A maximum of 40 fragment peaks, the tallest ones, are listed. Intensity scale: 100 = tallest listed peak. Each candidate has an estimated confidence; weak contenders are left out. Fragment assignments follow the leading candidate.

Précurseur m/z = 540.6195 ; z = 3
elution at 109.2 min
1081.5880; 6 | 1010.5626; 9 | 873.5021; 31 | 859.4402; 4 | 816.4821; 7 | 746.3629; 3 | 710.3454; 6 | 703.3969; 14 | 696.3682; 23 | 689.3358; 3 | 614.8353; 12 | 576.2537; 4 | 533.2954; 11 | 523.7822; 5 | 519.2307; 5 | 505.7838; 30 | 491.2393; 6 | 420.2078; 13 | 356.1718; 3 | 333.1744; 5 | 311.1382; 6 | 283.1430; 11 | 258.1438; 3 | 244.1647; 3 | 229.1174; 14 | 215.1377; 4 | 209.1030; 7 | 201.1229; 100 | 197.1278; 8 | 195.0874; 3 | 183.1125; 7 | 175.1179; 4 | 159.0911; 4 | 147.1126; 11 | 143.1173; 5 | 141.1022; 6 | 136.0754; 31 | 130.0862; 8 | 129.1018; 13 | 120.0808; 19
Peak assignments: Imm-F (120.0808); y1-H2O (129.1018); y1-NH3 (130.0862); Imm-Y (136.0754); y1 (147.1126); int. HG (195.0874); a2 (201.1229); int. AH (209.1030); b2 (229.1174); y2-H2O (258.1438); int. YF-CO (283.1430); int. YF (311.1382); y3 (333.1744); int. FAH (356.1718); y4 (420.2078); y10 2+ (505.7838); int. YFAH (519.2307); y5 (533.2954); y12 2+ (614.8353); y13 2+ (696.3682); y7 (703.3969); y8 (816.4821); y9 (873.5021); y10 (1010.5626); y11 (1081.5880)
Sequence: DLYFAHGLGILSGEK (almost certain, 99%)
Formula: C75H114N18O22
Explained intensity: 84%
Bonds covered: 11 of 14
From protein: Protein-glutamine gamma-glutamyltransferase (tgl, A0ABN3ZEE8)
Neutral mass: 1618.837 Da

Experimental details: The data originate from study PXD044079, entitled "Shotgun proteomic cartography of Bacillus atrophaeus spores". The sample derives from Bacillus atrophaeus ATCC 9372. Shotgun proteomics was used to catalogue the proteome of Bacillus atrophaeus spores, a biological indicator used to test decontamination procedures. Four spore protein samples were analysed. Conditions of this sample: strain: ATCC 9372; material: spores; extract: SDS-PAGE single band, trypsin digest. Digest: trypsin. Instrument | Q Exactive HF.